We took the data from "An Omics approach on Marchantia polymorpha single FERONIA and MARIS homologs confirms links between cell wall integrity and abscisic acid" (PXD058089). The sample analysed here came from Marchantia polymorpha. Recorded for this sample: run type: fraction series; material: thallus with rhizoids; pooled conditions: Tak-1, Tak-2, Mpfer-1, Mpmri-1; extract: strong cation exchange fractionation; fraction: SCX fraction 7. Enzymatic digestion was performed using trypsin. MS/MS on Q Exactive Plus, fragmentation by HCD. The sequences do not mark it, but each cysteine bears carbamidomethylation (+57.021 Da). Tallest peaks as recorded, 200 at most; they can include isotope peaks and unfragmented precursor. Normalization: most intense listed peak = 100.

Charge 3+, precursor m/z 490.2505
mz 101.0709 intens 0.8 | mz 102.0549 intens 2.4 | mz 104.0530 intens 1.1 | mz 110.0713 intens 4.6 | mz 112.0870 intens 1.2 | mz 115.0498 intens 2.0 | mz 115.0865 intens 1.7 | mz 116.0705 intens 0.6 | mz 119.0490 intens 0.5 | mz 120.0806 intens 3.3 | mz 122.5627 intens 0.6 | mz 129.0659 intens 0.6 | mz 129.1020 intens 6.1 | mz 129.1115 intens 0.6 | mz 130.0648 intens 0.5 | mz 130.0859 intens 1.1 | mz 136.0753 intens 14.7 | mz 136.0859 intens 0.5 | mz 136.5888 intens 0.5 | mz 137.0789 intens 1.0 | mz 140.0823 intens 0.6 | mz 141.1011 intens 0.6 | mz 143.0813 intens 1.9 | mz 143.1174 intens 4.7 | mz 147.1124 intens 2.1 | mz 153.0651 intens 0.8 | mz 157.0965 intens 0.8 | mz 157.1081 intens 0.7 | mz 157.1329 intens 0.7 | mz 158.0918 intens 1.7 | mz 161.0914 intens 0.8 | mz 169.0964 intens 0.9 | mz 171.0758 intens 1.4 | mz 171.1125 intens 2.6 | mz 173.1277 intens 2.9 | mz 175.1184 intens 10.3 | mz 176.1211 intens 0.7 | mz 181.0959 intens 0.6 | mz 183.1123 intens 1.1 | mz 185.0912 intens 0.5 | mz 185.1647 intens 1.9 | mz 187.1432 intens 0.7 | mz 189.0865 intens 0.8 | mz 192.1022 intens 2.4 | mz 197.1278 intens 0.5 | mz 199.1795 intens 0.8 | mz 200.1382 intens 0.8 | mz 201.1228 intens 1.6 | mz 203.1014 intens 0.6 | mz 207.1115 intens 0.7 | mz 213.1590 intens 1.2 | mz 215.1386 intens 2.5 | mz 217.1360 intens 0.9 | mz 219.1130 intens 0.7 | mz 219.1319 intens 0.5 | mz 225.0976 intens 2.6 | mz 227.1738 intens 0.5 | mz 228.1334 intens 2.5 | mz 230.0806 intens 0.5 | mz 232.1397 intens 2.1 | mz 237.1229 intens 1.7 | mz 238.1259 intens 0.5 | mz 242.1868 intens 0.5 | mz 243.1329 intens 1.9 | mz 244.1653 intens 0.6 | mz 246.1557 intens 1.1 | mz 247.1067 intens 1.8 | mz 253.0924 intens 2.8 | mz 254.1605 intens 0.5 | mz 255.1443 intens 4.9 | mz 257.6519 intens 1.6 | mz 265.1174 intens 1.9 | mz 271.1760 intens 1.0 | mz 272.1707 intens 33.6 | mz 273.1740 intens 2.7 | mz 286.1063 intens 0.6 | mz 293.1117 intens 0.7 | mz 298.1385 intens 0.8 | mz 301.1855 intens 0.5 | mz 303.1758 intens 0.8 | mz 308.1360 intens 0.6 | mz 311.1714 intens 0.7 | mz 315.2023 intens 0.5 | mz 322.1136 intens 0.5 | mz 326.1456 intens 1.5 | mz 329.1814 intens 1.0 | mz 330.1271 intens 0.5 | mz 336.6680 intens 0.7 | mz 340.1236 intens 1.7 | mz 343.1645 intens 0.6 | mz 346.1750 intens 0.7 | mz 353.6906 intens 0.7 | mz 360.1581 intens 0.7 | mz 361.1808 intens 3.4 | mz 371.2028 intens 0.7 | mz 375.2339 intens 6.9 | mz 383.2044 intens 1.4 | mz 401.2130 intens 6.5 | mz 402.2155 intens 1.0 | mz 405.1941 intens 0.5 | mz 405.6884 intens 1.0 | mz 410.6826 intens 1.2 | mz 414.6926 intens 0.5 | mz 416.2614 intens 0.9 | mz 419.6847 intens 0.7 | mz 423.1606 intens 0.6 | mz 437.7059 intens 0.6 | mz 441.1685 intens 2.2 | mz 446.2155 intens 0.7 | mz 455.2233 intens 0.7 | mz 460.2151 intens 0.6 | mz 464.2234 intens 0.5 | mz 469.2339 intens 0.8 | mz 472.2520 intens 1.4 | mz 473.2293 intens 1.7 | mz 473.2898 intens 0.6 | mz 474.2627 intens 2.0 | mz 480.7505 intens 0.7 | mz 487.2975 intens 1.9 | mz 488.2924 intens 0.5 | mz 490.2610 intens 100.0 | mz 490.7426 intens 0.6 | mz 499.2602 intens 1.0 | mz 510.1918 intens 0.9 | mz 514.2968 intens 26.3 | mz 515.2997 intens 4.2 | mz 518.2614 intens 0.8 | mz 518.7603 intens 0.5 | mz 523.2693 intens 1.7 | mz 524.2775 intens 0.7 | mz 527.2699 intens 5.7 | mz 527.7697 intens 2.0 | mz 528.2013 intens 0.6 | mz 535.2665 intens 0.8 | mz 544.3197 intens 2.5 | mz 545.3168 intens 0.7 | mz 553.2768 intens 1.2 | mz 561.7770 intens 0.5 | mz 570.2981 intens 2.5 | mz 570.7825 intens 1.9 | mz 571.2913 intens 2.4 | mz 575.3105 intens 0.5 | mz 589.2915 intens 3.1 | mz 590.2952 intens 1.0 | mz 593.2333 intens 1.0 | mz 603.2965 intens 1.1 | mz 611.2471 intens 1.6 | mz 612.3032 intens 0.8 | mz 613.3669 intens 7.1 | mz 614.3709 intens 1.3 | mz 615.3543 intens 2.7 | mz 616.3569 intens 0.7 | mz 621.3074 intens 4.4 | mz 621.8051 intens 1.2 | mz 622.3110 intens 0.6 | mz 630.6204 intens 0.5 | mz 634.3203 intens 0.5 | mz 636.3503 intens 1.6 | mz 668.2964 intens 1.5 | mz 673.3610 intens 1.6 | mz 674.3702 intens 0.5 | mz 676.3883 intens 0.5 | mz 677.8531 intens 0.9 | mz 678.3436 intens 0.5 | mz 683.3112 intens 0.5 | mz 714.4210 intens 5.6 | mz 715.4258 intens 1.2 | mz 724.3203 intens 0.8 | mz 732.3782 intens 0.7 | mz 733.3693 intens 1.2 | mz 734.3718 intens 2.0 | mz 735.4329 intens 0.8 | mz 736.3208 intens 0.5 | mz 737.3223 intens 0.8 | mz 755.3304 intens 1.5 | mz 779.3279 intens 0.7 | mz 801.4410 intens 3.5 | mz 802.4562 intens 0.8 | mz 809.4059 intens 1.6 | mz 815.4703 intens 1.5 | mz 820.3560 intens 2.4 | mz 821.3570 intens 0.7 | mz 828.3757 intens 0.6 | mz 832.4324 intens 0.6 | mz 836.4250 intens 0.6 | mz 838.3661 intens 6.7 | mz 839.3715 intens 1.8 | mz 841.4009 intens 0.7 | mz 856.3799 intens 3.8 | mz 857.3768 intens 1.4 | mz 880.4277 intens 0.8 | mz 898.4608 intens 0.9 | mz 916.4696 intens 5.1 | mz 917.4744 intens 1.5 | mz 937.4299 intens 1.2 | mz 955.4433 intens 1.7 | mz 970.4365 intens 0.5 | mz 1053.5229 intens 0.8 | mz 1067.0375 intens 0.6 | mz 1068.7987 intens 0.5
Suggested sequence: GGLTSHDSTVLEPR
Match confidence: 99%
PTMs: none
Calculated mass: 1467.7318 Da
Matched intensity: 46%
Cleavages seen: 12 of 13
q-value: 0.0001
Protein match: Uncharacterized protein (AXG93_4343s1510, A0A176VVR0)
Location: 476-489
Taxon: Marchantia polymorpha
Precursor neutral mass: 1467.730 Da
Order taken from the database: none
Fragment assignments: 102.0549 immonium E; 110.0713 immonium H; 112.0870 immonium R-NH3; 115.0498 b2; 129.1115 immonium R; 136.5888 y2++; 143.1174 internal-GL-CO; 157.1081 y1-H2O; 158.0918 y1-NH3; 161.0914 internal-TS-CO; 171.0758 internal-TS-H2O; 171.1125 internal-GL; 173.1277 internal-TV-CO; 175.1184 y1; 176.1211 y1 isotope; 183.1123 internal-TV-H2O; 185.1647 internal-VL-CO; 187.1432 internal-LT-CO; 189.0865 internal-TS; 192.1022 y3-H2O++; 197.1278 internal-LT-H2O; 200.1382 a3; 201.1228 internal-TV; 213.1590 internal-VL; 215.1386 internal-LT; 225.0976 internal-SH; 228.1334 b3; 243.1329 internal-LE; 253.0924 internal-HD; 254.1605 y2-H2O; 255.1443 y2-NH3; 257.6519 y4++; 272.1707 y2; 273.1740 y2 isotope; 301.1855 a4; 308.1360 internal-TSH-H2O; 311.1714 b4-H2O; 322.1136 internal-SHD-H2O; 326.1456 internal-TSH; 329.1814 b4; 340.1236 internal-SHD; 383.2044 y3-H2O; 401.2130 y3; 402.2155 y3 isotope; 419.6847 b9-H2O++; 441.1685 internal-TSHD; 514.2968 y4; 515.2997 y4 isotope; 518.2614 y9-H2O++; 518.7603 y9-H2O++ isotope; 527.2699 y9++; 527.7697 y9++ isotope; 535.2665 b6-H2O; 553.2768 b6; 561.7770 y10-H2O++; 570.7825 y10++; 612.3032 y11-H2O++; 613.3669 y5; 614.3709 y5 isotope; 621.3074 y11++; 621.8051 y11++ isotope; 622.3110 y11++ 2nd isotope; 668.2964 b7; 677.8531 y12++; 737.3223 b8-H2O; 755.3304 b8; 801.4410 y7; 838.3661 b9-H2O; 839.3715 b9-H2O isotope; 856.3799 b9; 857.3768 b9 isotope; 898.4608 y8-H2O; 916.4696 y8; 917.4744 y8 isotope; 937.4299 b10-H2O; 955.4433 b10; 1053.5229 y9
Probable co-eluting peptide: YTVQALQR [z=2] - 265.1174 b2; 303.1758 y2; 416.2614 y3; 487.2975 y4; 615.3543 y5; 714.4210 y6; 815.4703 y7